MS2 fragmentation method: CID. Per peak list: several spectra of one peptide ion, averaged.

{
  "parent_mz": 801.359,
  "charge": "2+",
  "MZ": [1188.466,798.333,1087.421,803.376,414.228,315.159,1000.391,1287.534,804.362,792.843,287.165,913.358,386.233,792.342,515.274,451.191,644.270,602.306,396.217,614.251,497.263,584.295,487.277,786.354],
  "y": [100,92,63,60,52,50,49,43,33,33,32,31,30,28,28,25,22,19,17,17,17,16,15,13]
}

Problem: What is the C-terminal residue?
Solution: Lysine (K)

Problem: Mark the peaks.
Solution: 451.191 (y4) | 614.251 (y5) | 798.333 (y7) | 913.358 (y8) | 1000.391 (y9) | 1087.421 (y10) | 1188.466 (y11) | 1287.534 (y12) | 644.270 (y12(2+)) | 315.159 (b4) | 414.228 (b5) | 515.274 (b6) | 602.306 (b7) | 804.362 (b9) | 396.217 (b5-H2O) | 497.263 (b6-H2O) | 584.295 (b7-H2O) | 786.354 (b9-H2O) | 287.165 (a4) | 386.233 (a5) | 487.277 (a6) | 792.342 (precursor-H2O(2+)) | 792.843 (precursor-H2O(2+)+i)

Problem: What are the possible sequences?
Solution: GTGVVTSSDPSYGSC(+57.02)K
Assignment confidence: 99%

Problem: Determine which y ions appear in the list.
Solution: y4, y5, y7, y8, y9, y10, y11 and y12.

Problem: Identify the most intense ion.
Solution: That's y11 at m/z 1188.466, in other words the last 11 residues (TSSDPSYGSCK), charge 1+.

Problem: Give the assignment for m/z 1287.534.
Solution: m/z 1287.534 = y12; the last 12 residues (VTSSDPSYGSCK), charge 1+.

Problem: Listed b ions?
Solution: b4, b5, b6, b7 and b9.